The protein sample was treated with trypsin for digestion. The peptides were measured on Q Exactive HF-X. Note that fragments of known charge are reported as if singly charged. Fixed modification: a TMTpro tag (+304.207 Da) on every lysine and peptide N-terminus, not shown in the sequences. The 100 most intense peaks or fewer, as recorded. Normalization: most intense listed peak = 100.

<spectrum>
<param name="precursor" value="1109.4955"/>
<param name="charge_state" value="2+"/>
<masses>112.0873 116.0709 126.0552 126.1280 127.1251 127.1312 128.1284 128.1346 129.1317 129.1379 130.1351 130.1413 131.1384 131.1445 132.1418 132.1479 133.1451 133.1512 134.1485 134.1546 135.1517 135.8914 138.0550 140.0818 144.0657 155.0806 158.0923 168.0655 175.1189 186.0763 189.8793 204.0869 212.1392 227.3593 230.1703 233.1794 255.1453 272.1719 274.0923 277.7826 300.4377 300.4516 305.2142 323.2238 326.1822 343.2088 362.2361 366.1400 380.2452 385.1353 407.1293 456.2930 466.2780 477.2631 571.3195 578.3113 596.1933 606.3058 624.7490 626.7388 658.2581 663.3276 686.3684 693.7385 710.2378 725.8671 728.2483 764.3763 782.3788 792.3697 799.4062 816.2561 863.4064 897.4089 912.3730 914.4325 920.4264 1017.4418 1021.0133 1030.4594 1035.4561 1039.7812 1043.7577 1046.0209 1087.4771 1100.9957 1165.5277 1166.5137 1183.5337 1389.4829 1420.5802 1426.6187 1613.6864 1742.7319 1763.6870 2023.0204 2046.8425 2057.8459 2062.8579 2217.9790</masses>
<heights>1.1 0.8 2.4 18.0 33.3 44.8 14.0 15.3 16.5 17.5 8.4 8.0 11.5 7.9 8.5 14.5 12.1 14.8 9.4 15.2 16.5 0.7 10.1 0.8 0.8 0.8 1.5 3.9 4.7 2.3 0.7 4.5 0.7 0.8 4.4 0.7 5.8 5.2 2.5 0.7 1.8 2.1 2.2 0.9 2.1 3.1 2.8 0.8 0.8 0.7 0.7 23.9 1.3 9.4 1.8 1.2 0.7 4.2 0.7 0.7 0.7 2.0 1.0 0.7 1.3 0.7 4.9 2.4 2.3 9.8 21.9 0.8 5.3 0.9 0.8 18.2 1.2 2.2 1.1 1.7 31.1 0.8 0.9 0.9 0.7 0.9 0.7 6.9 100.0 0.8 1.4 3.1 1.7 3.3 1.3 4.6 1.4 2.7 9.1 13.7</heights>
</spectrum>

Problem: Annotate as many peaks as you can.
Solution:
m/z 175.1189: y1 +R
m/z 272.1719: y2 +P
m/z 343.2088: y3 +A
m/z 456.2930: y4 +I
m/z 571.3195: y5 +D
m/z 799.4062: y7 +NN
m/z 914.4325: y8 +D
m/z 1183.5337: y11 +PGD
m/z 1426.6187: y14 +AGD
m/z 362.2361: b1 +G
m/z 477.2631: b2 +D
m/z 606.3058: b3 +E
m/z 663.3276: b4 +G
m/z 792.3697: b5 +E
m/z 863.4064: b6 +A
m/z 920.4264: b7 +G
m/z 1035.4561: b8 +D
m/z 158.0923: y1-NH3
m/z 255.1453: y2-NH3
m/z 326.1822: y3-NH3
m/z 782.3788: y7-NH3
m/z 897.4089: y8-NH3
m/z 1165.5277: y11-H2O
m/z 1166.5137: y11-NH3
m/z 1017.4418: b8-H2O
m/z 578.3113: a3
m/z 764.3763: a5
m/z 2217.9790: precursor
m/z 155.0806: internal PG
m/z 385.1353: internal DPGD
m/z 112.0873: Imm-R-NH3
m/z 305.2142: cleaved tag
m/z 126.1280: tag reporter
m/z 127.1251: tag reporter
m/z 127.1312: tag reporter
m/z 128.1284: tag reporter
m/z 128.1346: tag reporter
m/z 129.1317: tag reporter
m/z 129.1379: tag reporter
m/z 130.1351: tag reporter
m/z 130.1413: tag reporter
m/z 131.1384: tag reporter
m/z 131.1445: tag reporter
m/z 132.1418: tag reporter
m/z 132.1479: tag reporter
m/z 133.1451: tag reporter
m/z 133.1512: tag reporter
m/z 134.1485: tag reporter
m/z 134.1546: tag reporter
m/z 135.1517: tag reporter

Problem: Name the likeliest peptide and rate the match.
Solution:
- GDEGEAGDPGDDNNDIAPR (confidence 99%)

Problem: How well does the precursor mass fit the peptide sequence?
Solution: By calculation the m/z is 1109.4944, which means an error of +1.0 ppm.

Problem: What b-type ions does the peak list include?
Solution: b1, b2, b3, b4, b5, b6, b7 and b8.